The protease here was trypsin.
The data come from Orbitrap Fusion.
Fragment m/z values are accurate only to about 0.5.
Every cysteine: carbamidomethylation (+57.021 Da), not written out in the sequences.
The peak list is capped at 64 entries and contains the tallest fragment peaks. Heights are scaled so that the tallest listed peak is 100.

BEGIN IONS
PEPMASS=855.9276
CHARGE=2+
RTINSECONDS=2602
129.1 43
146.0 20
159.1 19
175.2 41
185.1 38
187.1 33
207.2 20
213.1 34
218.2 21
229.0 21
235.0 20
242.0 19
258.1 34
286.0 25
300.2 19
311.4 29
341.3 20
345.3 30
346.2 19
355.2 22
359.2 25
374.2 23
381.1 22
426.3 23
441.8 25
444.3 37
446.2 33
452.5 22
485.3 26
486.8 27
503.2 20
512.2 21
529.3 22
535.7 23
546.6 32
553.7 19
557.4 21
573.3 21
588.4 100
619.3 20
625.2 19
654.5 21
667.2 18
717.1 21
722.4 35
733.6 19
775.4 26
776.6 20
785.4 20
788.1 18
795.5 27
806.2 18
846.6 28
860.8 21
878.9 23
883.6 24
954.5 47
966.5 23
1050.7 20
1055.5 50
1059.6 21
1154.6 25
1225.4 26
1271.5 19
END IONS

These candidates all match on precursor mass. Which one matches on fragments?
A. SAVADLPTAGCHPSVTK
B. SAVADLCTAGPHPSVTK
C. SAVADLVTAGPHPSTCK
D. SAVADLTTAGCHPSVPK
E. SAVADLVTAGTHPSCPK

E, which is SAVADLVTAGTHPSCPK. The number of matched b and y ions is 9 for A, 7 for B, 10 for C, 6 for D and 12 for E.

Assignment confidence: 99%
Fragment annotation: 588.4 (y5), 1055.5 (y10), 954.5 (y9), 129.1 (y1-H2O), 444.3 (b5), 258.1 (b3), 1154.6 (y11), 426.3 (b5-H2O), 529.3 (a6), 654.5 (b14^2), 557.4 (b6), 159.1 (b2)